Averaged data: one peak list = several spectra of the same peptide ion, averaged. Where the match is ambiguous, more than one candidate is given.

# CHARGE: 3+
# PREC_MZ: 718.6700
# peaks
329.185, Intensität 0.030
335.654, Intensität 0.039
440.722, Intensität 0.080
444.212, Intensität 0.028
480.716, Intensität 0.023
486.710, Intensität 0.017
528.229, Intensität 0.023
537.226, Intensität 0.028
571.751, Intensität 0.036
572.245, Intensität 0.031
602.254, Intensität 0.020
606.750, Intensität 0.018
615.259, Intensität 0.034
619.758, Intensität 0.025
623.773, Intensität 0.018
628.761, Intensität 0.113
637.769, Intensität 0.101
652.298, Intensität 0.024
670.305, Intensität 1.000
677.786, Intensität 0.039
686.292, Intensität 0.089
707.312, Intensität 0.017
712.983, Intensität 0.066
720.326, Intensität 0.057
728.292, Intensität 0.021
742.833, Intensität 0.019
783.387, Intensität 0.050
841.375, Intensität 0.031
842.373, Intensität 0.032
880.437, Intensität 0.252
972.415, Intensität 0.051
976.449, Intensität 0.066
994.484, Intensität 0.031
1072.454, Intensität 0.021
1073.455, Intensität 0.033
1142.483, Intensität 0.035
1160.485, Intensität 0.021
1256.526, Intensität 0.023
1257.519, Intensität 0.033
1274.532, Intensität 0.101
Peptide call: AMTEASHLMTSNPLPEDGPR (99%)
Mods: none; Calculated mass: 2152.9881 Da; Intensity explained: 92%; Bonds covered: 11 of 19; Order taken from the database: A1-M2, T3-H7, P15-E16, G18-R20
Annotated peaks:
670.305  y6
880.437  y8
628.761  b12-H2O(2+)
1274.532  b12
637.769  b12(2+)
686.292  b13(2+)
440.722  y8(2+)
976.449  y18(2+)
712.983  precursor-NH3(3+)
972.415  b9
783.387  y7
677.786  b13-NH3(2+)
335.654  y6(2+)
571.751  b11-H2O(2+)
1142.483  b11-H2O
1073.455  b10
1257.519  b12-NH3
842.373  b8 13C
994.484  y9
572.245  b11-H2O(2+) 13C
841.375  b8
329.185  y3
537.226  b10(2+)
444.212  y4
652.298  y6-H2O
1256.526  b12-H2O
528.229  b10-H2O(2+)
1160.485  b11
728.292  b7
742.833  b14(2+)
486.710  b9(2+)

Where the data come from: The sample analysed here came from Zea mays. Fragmentation type: CID.